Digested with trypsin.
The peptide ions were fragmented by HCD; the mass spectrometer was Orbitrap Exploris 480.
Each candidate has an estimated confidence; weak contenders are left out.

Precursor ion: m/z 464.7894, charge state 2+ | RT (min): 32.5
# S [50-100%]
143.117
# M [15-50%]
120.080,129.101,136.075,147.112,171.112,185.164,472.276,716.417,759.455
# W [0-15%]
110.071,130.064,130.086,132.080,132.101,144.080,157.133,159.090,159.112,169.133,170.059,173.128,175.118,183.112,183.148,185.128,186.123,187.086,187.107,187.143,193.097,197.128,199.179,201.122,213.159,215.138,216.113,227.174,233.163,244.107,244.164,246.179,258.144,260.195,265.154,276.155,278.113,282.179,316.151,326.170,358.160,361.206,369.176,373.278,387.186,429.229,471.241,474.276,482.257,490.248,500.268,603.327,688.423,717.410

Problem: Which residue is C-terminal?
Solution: Lysine (K).

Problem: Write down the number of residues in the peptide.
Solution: 8 residues long.

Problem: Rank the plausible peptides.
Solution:
  VILLEDVK (0.99)

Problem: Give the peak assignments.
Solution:
m/z 185.164: a2
m/z 129.101: y1-18
m/z 147.112: y1
m/z 716.417: y6
m/z 213.159: b2
m/z 246.179: y2
m/z 603.327: y5
m/z 130.086: y1-17
m/z 490.248: y4
m/z 361.206: y3

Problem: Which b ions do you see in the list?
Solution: b2.

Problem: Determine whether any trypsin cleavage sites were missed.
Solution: No missed sites.

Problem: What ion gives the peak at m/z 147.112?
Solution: The signal at m/z 147.112 is annotated y1: the last residue (K), charge 1+.